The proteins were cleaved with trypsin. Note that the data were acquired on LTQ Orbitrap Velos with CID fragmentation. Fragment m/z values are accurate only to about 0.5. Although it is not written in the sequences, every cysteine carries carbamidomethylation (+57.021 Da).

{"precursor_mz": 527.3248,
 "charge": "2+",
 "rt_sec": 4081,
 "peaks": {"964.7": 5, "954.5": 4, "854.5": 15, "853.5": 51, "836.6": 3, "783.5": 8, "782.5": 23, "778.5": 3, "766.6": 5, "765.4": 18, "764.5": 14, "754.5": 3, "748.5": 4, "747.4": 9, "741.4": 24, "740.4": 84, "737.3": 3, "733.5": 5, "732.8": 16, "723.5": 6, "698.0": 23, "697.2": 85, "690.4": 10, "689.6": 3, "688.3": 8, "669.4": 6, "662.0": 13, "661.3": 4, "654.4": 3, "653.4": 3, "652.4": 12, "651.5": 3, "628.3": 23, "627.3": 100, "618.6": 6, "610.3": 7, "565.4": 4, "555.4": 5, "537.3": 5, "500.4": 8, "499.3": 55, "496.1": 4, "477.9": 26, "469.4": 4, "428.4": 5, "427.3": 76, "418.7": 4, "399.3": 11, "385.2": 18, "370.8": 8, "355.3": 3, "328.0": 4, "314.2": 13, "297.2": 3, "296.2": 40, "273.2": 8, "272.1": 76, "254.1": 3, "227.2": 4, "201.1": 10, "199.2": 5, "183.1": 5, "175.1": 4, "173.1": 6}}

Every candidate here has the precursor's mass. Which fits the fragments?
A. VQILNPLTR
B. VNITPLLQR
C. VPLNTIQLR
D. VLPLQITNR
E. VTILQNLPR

Candidate E: VTILQNLPR.

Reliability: confident, 99%
What each peak is:
* 173.1 = a2
* 175.1 = y1
* 183.1 = b2-H2O
* 201.1 = b2
* 254.1 = y2-H2O
* 272.1 = y2
* 296.2 = b3-H2O
* 314.2 = b3
* 370.8 = y6++
* 385.2 = y3
* 399.3 = a4
* 427.3 = b4
* 428.4 = b4 isotope
* 477.9 = y8++
* 499.3 = y4
* 500.4 = y4 isotope
* 537.3 = b5-H2O
* 555.4 = b5
* 610.3 = y5-NH3
* 627.3 = y5
* 628.3 = y5 isotope
* 652.4 = b6-NH3
* 653.4 = b6-NH3 isotope
* 669.4 = b6
* 740.4 = y6
* 741.4 = y6 isotope
* 754.5 = a7
* 764.5 = b7-H2O
* 765.4 = b7-NH3
* 766.6 = b7-NH3 isotope
* 782.5 = b7
* 783.5 = b7 isotope
* 836.6 = y7-NH3
* 853.5 = y7
* 854.5 = y7 isotope
* 954.5 = y8